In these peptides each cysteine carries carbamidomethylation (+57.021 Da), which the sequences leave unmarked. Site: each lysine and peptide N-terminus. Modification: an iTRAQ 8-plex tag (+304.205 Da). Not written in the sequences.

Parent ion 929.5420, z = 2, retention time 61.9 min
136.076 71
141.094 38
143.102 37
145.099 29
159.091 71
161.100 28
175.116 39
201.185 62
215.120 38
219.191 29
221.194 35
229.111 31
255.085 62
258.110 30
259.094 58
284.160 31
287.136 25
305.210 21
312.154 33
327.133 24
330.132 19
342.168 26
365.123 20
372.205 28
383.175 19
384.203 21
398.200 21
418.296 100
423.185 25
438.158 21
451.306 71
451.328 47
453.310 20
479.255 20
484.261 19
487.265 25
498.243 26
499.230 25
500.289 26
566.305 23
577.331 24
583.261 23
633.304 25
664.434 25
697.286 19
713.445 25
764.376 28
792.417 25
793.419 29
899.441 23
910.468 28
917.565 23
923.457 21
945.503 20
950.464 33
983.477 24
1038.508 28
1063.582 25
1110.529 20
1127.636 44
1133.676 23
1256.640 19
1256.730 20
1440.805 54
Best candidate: LLAEWVELLQPSR
Estimated confidence: about even
Also possible: none found
Measured neutral mass: 1857.069 Da
Identified fragments:
m/z 175.116: y1
m/z 487.265: y4
m/z 1127.636: y9
m/z 1256.640: y10
m/z 1440.805: y12
m/z 418.296: b1
m/z 713.445: b4-H2O
m/z 159.091: imm. W

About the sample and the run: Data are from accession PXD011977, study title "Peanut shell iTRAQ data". The biological material was derived from Arachis hypogaea. Sample conditions: run type: fraction series; material: shell; extract: high-pH reversed-phase peptide fraction; itraq channels: mixed treatment conditions. Protein digestion was performed with trypsin. Instrument of acquisition: TripleTOF 5600.